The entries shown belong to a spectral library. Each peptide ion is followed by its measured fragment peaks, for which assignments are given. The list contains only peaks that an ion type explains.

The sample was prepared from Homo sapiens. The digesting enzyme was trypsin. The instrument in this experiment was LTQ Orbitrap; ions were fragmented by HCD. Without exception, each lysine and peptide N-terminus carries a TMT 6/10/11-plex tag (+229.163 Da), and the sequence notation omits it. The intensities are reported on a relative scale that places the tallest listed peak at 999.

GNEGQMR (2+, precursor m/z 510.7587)
175.119 / 999 = y1
715.357 / 661 = b5
587.299 / 604 = b4
158.092 / 495 = y1-17
687.362 / 488 = a5
530.277 / 488 = b3
491.239 / 457 = y4
401.235 / 394 = b2
230.170 / 330 = intact tag
502.284 / 272 = a3
289.133 / 243 = y2-17
112.087 / 236 = Imm-R-17
186.087 / 144 = int(GQ)
287.192 / 137 = b1
373.240 / 84 = a2
306.160 / 83 = y2
717.298 / 80 = y6-17
734.327 / 79 = y6
698.330 / 69 = b5-17
244.093 / 64 = int(NE)
297.119 / 62 = int(EGQ-18)
620.282 / 60 = y5
301.115 / 57 = int(NEG)
474.212 / 57 = y4-17
559.303 / 45 = a4
157.108 / 44 = y1-18
429.174 / 42 = int(NEGQ)
315.130 / 37 = int(EGQ)
Certainty: confident, 99%

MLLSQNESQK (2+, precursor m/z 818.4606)
230.170 / 999 = intact tag
361.211 / 402 = b1
474.295 / 311 = b2
376.276 / 228 = y1
587.378 / 168 = b3
333.216 / 146 = a1
591.367 / 132 = y3
1049.543 / 121 = y7
834.453 / 79 = y5
674.413 / 75 = b4
504.335 / 66 = y2
446.301 / 63 = a2
802.468 / 60 = b5
1162.628 / 59 = y8
1045.556 / 50 = b7
1275.715 / 42 = y9
559.385 / 40 = a3
962.513 / 40 = y6
720.410 / 40 = y4
916.518 / 37 = b6
1132.594 / 34 = b8
809.954 / 32 = parent-17^2
784.458 / 25 = b5-18
487.307 / 23 = y2-17
656.396 / 21 = b4-18
774.475 / 21 = a5
1017.559 / 20 = a7
216.098 / 19 = int(SQ)
945.485 / 19 = y6-17
244.093 / 19 = int(NE)
1260.641 / 17 = b9
646.412 / 17 = a4
702.397 / 17 = y4-18
Certainty: confident, 99%

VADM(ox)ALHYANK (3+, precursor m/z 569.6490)
110.071 / 999 = Imm-H
230.171 / 737 = intact tag
376.276 / 364 = y1
561.357 / 253 = y3
515.304 / 239 = b3
669.378 / 160 = b5-64
724.420 / 150 = y4
136.076 / 140 = Imm-Y
782.463 / 108 = b6-64
490.319 / 101 = y2
733.377 / 97 = b5
662.340 / 84 = b4
598.341 / 82 = b4-64
301.244 / 58 = a1
329.239 / 55 = b1
846.462 / 44 = b6
487.307 / 39 = a3
400.276 / 39 = b2
705.379 / 39 = a5
861.477 / 38 = y5
Certainty: confident, 99%

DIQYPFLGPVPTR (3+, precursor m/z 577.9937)
586.341 / 999 = b3
136.076 / 672 = Imm-Y
626.363 / 511 = y6
749.404 / 503 = b4
356.193 / 284 = y3-17
458.282 / 281 = b2
739.447 / 281 = y7
373.220 / 276 = y3
217.134 / 275 = int(PF-28)
345.198 / 244 = b1
569.342 / 227 = y5
721.409 / 181 = a4
175.119 / 153 = y1
169.134 / 130 = int(PV-28)
230.171 / 126 = intact tag
558.346 / 125 = a3
430.287 / 121 = a2
983.568 / 116 = y9
245.129 / 115 = int(PF)
155.082 / 113 = int(GP)
886.514 / 102 = y8
120.081 / 82 = Imm-F
993.527 / 62 = b6
199.108 / 58 = int(PT)
259.141 / 57 = y2-17
965.530 / 51 = a6
472.289 / 43 = y4
171.113 / 35 = int(LG)
197.129 / 34 = int(PV)
609.338 / 31 = y6-17
158.093 / 26 = y1-17
846.461 / 26 = b5
254.151 / 23 = int(GPV)
181.097 / 19 = int(PT-18)
112.087 / 18 = Imm-R-17
268.166 / 15 = int(LGP)
Certainty: confident, 99%

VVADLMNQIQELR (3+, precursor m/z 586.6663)
614.372 / 999 = b4
230.171 / 673 = intact tag
545.308 / 347 = y4
727.456 / 305 = b5
175.119 / 241 = y1
288.203 / 189 = y2
329.239 / 171 = b1
428.307 / 161 = b2
499.345 / 136 = b3
658.389 / 135 = y5
900.482 / 75 = y7
158.093 / 62 = y1-17
417.245 / 57 = y3
858.491 / 53 = b6
301.244 / 50 = a1
786.446 / 48 = y6
528.278 / 47 = y4-17
356.193 / 46 = int(NQI)
Certainty: confident, 99%

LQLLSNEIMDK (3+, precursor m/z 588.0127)
376.276 / 999 = y1
230.171 / 997 = intact tag
622.344 / 794 = y3
584.398 / 694 = b3
471.313 / 608 = b2
491.303 / 506 = y2
343.255 / 327 = b1
697.482 / 279 = b4
784.514 / 206 = b5
1027.599 / 189 = b7
898.560 / 150 = b6
864.470 / 150 = y5
735.429 / 145 = y4
766.506 / 134 = b5-18
315.260 / 113 = a1
556.404 / 89 = a3
331.125 / 81 = int(SNE)
999.605 / 78 = a7
Certainty: confident, 99%